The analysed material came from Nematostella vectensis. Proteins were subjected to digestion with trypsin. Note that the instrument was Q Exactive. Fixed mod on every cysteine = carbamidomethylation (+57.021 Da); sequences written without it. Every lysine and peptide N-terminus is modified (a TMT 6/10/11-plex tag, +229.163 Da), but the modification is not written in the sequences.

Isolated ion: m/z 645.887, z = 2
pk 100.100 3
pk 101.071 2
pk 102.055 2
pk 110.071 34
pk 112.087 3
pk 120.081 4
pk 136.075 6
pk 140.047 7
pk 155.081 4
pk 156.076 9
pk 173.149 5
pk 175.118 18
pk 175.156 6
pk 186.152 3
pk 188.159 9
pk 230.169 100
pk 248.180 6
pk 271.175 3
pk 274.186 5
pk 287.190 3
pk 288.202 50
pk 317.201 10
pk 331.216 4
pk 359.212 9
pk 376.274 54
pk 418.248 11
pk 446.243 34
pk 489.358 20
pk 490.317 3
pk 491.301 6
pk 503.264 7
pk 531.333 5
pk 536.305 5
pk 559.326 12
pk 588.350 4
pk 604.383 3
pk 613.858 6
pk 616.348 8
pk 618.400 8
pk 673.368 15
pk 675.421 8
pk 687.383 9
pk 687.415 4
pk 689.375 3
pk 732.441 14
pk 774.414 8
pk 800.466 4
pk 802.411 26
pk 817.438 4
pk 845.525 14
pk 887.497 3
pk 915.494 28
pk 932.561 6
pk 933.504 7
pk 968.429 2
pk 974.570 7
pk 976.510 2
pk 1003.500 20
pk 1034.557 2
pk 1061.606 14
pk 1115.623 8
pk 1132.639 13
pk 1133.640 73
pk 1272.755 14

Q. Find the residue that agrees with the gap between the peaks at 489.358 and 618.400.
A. gap=129.042; residue=glutamate (E); residue mass=129.043

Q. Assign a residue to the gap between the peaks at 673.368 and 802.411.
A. The step is 129.043; glutamate (E) has residue mass 129.043 and matches it.

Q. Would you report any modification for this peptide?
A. No, none to report.

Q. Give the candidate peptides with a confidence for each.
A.
#1 SEINELK [fairly confident]

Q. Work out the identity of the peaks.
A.
  102.055 imm. E
  230.169 intact tag
  317.201 b1
  376.274 y1
  418.248 a2
  446.243 b2
  489.358 y2
  531.333 a3
  559.326 b3
  618.400 y3
  673.368 b4
  732.441 y4
  774.414 a5
  802.411 b5
  845.525 y5
  887.497 a6
  915.494 b6
  974.570 y6
Likely interfering peptide: ESGIAIDK, charge 2, m/z 645.89; its peaks: y2 491.301, b3 503.264, y3 604.383, b4 616.348, y4 675.421, b5 687.383, b6 800.466, y7 932.561